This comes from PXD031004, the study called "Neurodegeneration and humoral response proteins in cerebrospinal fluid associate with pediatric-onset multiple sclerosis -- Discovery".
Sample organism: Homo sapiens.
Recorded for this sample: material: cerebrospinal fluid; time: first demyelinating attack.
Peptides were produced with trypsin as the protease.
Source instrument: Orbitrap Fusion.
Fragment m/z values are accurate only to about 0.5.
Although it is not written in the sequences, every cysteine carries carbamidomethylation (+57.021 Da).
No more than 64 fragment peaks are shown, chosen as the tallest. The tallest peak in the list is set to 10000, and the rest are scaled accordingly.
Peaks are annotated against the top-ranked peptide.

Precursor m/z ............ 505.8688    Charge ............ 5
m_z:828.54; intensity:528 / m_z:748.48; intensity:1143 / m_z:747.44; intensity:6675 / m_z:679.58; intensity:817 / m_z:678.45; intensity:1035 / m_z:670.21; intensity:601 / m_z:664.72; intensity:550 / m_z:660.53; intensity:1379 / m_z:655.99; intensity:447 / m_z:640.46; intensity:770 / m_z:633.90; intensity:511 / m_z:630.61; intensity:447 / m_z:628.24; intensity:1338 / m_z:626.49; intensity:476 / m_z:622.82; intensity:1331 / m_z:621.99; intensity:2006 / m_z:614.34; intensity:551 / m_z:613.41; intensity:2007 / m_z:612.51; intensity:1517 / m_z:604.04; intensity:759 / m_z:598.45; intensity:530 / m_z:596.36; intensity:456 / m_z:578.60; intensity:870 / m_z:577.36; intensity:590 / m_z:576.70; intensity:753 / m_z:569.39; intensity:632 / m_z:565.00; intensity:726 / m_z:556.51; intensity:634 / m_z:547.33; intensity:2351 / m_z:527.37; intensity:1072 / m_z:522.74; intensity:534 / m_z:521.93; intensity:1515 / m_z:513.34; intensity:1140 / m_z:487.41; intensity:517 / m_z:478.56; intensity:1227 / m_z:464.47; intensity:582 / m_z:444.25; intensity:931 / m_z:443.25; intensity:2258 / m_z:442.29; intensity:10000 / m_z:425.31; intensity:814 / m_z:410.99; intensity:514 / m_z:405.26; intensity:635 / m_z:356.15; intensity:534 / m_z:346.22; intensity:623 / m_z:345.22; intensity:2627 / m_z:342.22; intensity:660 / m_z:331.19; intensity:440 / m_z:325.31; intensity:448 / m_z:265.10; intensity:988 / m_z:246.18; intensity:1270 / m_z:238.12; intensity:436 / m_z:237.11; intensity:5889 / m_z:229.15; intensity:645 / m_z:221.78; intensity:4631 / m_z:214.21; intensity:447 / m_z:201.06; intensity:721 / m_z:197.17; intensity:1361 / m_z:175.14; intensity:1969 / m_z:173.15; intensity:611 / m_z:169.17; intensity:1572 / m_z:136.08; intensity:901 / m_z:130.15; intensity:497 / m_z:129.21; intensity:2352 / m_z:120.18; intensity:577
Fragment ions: 175.14 = y1, 246.18 = y2, 345.22 = y3, 173.15 = y3(2+), 442.29 = y4, 221.78 = y4(2+), 513.34 = y5, 626.49 = y6, 828.54 = y8, 229.15 = y2-17, 425.31 = y4-17, 356.15 = b3-17, 621.99 = b11-18(2+), 678.45 = b12-18(2+), 120.18 = imm F, 443.25 = y4 isotope
Best hit: QEDMKGHFSISIPVKSDIAPVAR
How sure: near certain
Precursor error: -1.3 ppm
Share of listed intensity explained: 37%
Bonds covered: 7 of 22
Protein: Alpha-2-macroglobulin (A2M, P01023)
Position in protein: 517-539